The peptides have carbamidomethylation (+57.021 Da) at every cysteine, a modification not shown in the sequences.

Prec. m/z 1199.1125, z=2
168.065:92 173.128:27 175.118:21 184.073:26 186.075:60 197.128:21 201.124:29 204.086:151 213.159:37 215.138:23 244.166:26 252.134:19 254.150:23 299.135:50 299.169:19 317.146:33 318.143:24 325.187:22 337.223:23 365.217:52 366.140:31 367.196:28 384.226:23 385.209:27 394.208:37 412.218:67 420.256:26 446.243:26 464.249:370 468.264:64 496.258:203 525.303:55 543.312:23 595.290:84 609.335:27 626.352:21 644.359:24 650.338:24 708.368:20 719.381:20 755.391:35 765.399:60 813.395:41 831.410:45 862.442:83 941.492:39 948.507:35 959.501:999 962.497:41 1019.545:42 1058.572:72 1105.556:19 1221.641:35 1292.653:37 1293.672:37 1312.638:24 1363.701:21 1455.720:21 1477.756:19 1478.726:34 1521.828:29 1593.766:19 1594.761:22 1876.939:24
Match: SAGTLLTEFNAAYVPPGLMPGYK
ID confidence: 0.99
Alternative assignments: none
Modified residues: none; Calculated monoisotopic mass: 2396.2086 Da; Intensity explained: 66%; Cleavages seen: 15 of 22; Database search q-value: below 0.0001; Organism: Ovis aries
Identified fragments:
168.065 92 none
173.128 27 none
175.118 21 none
184.073 26 none
186.075 60 none
197.128 21 int. VP
201.124 29 none
204.086 151 none
213.159 37 none
215.138 23 int. TL
244.166 26 none
252.134 19 int. PPG
254.150 23 none
299.135 50 b4-H2O
299.169 19 none
317.146 33 b4
318.143 24 int. PGY
325.187 22 none
337.223 23 none
365.217 52 int. PPGL
366.140 31 none
367.196 28 y3
384.226 23 none
385.209 27 none
394.208 37 none
412.218 67 b5-H2O
420.256 26 none
446.243 26 none
464.249 370 y4
468.264 64 none
496.258 203 int. PPGLM
525.303 55 b6-H2O
543.312 23 b6
595.290 84 y5
609.335 27 none
626.352 21 b7-H2O
644.359 24 b7
650.338 24 none
708.368 20 y6
719.381 20 none
755.391 35 b8-H2O
765.399 60 y7
813.395 41 none
831.410 45 none
862.442 83 y8
941.492 39 none
948.507 35 none
959.501 999 y9
962.497 41 none
1019.545 42 none
1058.572 72 y10
1105.556 19 b11
1221.641 35 y11
1292.653 37 y12
1293.672 37 none
1312.638 24 none
1363.701 21 y13
1455.720 21 none
1477.756 19 y14
1478.726 34 none
1521.828 29 none
1593.766 19 none
1594.761 22 none
1876.939 24 none

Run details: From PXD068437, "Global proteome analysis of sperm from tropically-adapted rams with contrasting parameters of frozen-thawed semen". The analysed material came from Ovis aries. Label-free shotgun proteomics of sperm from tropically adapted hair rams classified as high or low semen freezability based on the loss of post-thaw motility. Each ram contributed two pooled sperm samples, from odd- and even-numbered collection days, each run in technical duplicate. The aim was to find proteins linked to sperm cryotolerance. Recorded for this sample: strain: hair sheep. Cleavage enzyme: trypsin. Analysis was carried out on Q Exactive Plus.